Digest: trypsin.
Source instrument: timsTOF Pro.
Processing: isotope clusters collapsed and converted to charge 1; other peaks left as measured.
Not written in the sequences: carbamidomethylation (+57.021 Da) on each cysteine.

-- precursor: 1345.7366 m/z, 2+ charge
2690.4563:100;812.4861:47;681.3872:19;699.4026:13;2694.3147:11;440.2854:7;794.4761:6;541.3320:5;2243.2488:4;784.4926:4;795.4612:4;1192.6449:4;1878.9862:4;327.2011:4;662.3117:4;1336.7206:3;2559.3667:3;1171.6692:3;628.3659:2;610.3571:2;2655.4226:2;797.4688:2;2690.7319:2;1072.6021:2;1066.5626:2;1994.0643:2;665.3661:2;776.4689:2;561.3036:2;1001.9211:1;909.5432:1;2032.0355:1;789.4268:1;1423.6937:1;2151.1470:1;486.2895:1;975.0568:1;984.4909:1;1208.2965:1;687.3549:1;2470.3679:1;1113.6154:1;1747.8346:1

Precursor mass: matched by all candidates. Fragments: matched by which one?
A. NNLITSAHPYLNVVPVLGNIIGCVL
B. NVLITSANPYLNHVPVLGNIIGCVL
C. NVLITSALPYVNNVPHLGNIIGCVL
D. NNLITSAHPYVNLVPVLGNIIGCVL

C, namely NVLITSALPYVNNVPHLGNIIGCVL. The b and y ion matches total 3 for A, 8 for B, 14 for C and 3 for D.

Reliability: 0.99
Labelled peaks: 327.2011 (b3), 440.2854 (b4), 541.3320 (b5), 561.3036 (y5), 610.3571 (b6-H2O), 628.3659 (b6), 681.3872 (b7-H2O), 699.4026 (b7), 784.4926 (a8), 794.4761 (b8-H2O), 795.4612 (b8-NH3), 812.4861 (b8), 909.5432 (b9), 1066.5626 (y20-H2O(2+)), 1072.6021 (b10), 1113.6154 (b21-NH3(2+)), 1171.6692 (b11), 1192.6449 (y11), 1336.7206 (parent-H2O(2+)), 1878.9862 (y17), 2243.2488 (b21), 2559.3667 (b24), 2690.4563 (parent)